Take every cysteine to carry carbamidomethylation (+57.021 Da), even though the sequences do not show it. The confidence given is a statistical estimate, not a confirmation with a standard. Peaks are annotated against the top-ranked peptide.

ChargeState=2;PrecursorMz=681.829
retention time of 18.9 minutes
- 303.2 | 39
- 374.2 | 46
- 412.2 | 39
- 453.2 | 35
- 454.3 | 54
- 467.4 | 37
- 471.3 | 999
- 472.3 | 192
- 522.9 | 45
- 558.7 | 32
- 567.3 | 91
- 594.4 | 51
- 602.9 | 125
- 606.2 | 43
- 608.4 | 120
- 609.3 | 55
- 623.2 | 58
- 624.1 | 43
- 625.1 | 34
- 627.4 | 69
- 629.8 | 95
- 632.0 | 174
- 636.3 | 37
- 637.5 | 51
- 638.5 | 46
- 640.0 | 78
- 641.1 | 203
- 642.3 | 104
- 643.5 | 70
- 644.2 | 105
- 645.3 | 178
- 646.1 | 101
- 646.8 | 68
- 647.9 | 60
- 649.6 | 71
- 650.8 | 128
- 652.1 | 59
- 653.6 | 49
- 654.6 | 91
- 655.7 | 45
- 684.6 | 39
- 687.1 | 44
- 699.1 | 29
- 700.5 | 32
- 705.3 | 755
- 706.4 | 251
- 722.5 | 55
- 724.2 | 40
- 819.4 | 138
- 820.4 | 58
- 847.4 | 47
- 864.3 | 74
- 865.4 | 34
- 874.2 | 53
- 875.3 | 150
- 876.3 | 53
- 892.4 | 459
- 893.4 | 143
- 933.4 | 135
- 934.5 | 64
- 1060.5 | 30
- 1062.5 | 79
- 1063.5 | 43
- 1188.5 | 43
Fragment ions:
303.2 → y2
374.2 → y3
471.3 → y4
608.4 → y5
705.3 → y6
819.4 → y7
933.4 → y8
1062.5 → y9
567.3 → y10^2
602.9 → y11^2
892.4 → b9
1060.5 → b11
1188.5 → b12
453.2 → y4-H2O
454.3 → y4-NH3
412.2 → b5-H2O
875.3 → b9-NH3
864.3 → a9
472.3 → y4 iso1
609.3 → y5 iso1
706.4 → y6 iso1
820.4 → y7 iso1
876.3 → b9-NH3 iso1
893.4 → b9 iso1
934.5 → y8 iso1
1063.5 → y9 iso1
Possible peptides: {"ASAAENNPHPAQR": "secure"}
Elemental formula: C55H87N21O20; Observed mass: 1361.643 Da; Order taken from the database: A1-S2

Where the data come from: The sample was prepared from Trypanosoma cruzi Dm28c. Digest: trypsin. Source instrument: LTQ Orbitrap XL ETD. Expect fragment mass errors of up to 0.5 m/z.